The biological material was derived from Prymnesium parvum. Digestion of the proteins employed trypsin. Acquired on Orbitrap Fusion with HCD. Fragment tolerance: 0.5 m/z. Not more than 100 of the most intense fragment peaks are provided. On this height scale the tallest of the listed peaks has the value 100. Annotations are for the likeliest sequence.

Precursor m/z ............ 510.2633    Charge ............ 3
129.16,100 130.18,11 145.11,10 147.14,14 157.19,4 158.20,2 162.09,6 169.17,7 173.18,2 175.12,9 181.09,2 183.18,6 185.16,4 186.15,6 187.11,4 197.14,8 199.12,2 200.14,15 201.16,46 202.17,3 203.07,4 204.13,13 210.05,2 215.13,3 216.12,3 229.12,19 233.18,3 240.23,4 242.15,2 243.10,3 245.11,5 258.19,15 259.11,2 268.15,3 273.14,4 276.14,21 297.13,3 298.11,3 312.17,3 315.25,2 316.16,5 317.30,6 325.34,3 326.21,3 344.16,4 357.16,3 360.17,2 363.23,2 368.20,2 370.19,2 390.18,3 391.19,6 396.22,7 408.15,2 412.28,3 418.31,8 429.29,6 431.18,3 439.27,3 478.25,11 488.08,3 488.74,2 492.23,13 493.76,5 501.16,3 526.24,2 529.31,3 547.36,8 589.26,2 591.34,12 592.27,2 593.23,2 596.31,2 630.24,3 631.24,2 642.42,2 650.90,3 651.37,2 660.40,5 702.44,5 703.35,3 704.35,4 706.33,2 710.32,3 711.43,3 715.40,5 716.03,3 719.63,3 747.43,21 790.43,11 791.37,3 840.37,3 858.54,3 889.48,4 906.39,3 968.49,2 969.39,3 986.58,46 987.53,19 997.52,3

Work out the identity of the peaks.
y1 147.14, y2 276.14, y3 391.19, y4 478.25, y5 591.34, y7 790.43, y8 889.48, y9 986.58, y12²⁺ 650.90, y13²⁺ 715.40, b2 229.12, b3 344.16, y1-H2O 129.16, y2-H2O 258.19, a2 201.16, a3 316.16, y5 13C 592.27, y7 13C 791.37, y9 13C 987.53

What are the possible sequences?
VEDAKPVAQLSDEK
Confidence: high, 99%

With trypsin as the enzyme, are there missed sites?
It has none.